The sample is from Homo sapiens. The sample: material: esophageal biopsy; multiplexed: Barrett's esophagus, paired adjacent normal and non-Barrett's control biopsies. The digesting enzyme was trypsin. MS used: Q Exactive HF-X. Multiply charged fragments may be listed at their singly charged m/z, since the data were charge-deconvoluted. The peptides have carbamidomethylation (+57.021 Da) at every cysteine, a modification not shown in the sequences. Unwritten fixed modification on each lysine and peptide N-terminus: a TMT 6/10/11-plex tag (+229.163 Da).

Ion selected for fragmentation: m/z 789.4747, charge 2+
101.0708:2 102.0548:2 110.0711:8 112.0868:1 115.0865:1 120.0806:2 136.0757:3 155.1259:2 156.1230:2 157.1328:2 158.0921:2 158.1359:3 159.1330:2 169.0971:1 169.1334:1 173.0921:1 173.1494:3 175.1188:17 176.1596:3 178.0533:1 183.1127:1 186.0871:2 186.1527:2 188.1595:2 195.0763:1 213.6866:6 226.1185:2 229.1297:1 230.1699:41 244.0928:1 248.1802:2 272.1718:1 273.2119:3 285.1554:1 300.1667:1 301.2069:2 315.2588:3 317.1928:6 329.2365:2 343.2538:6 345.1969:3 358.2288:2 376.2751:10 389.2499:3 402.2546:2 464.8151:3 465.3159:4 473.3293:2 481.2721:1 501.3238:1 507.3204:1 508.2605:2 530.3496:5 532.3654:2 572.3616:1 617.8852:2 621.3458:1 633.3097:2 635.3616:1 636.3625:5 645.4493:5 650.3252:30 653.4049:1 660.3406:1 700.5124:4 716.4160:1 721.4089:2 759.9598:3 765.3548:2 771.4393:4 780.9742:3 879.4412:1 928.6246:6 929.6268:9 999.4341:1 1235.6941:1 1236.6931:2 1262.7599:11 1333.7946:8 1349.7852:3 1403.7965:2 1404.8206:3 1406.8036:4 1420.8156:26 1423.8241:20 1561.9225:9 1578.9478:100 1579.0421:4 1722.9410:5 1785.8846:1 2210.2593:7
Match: LKIDFGEAAR
Confidence: 99%
Lower-ranked matches: -
Modified residues: only the fixed ones | Chemical formula: C66[13C]8H122N16[15N]2O19 | Calculated monoisotopic mass: 1576.9343 Da | Mass error: +0.4 ppm | Explained intensity: 26% | Backbone bonds with an ion: 6 of 9 | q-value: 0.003 | Protein: Guanine nucleotide-binding protein G(i) subunit alpha-3 (GNAI3, P08754) | Order taken from the database: F5-E7
Fragment matches: 102.0548: imm E; 112.0868: imm R-NH3; 120.0806: imm F; 158.0921: y1-NH3; 175.1188: y1; 229.1297: y2-NH3; 230.1699: whole tag; 300.1667: y3-NH3; 315.2588: a1; 317.1928: y3; 343.2538: b1; 650.3252: y6; 700.5124: b2; 765.3548: y7; 928.6246: b4; 1235.6941: y9